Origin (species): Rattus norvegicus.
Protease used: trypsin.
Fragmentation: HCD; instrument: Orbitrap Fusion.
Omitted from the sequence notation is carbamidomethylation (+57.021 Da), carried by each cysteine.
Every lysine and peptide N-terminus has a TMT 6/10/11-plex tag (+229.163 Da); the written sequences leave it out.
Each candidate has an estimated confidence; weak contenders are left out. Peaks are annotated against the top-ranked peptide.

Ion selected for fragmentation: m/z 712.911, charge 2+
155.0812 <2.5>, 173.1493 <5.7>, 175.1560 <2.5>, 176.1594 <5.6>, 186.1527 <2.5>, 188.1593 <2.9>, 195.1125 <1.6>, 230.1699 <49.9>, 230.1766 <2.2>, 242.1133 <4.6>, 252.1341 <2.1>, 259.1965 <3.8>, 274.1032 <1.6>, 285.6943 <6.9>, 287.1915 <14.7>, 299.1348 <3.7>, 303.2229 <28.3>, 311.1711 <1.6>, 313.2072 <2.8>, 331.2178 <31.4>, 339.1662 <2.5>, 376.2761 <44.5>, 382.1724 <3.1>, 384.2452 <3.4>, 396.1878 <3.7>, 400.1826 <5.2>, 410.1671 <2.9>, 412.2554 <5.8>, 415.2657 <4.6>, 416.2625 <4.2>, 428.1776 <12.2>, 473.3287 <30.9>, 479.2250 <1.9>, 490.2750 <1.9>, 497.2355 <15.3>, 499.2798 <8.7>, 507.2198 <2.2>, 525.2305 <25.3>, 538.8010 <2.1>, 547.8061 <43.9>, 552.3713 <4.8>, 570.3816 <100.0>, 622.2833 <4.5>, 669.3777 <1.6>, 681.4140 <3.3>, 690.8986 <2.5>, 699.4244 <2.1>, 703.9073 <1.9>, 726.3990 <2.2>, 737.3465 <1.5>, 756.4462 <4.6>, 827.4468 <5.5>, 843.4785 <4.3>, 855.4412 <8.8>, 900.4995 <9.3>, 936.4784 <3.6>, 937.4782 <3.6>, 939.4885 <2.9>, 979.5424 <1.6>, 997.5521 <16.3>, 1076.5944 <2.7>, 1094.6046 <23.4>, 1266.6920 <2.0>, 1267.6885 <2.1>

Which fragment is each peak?
int(PG) = 155.0812, int(PP) = 195.1125, tag ion = 230.1699, int(PGS) = 242.1133, int(PPG) = 252.1341, int(SGE) = 274.1032, int(PGSG) = 299.1348, a1 = 303.2229, b1 = 331.2178, int(PPGS) = 339.1662, y1 = 376.2761, int(PPGSG) = 396.1878, int(PGSGE) = 428.1776, y2 = 473.3287, y8-H2O^2 = 490.2750, y8^2 = 499.2798, int(PPGSGE) = 525.2305, y9-H2O^2 = 538.8010, y9^2 = 547.8061, y3-H2O = 552.3713, y3 = 570.3816, b5 = 669.3777, y4-H2O = 681.4140, y4 = 699.4244, precursor-H2O^2 = 703.9073, b6 = 726.3990, y5 = 756.4462, a7 = 827.4468, y6 = 843.4785, b7 = 855.4412, y7 = 900.4995, y8-H2O = 979.5424, y8 = 997.5521, y9-H2O = 1076.5944, y9 = 1094.6046

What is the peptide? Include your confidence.
1. TPPGSGEPPK [secure]

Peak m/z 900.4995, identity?
m/z 900.4995 is assigned as y7, that is, the last 7 residues (GSGEPPK), charge 1+.

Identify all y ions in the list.
y1, y2, y3, y4, y5, y6, y7, y8 and y9.

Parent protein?
Microtubule-associated protein tau (Mapt, P19332), residues 492 to 501 (shared; other genes: 1).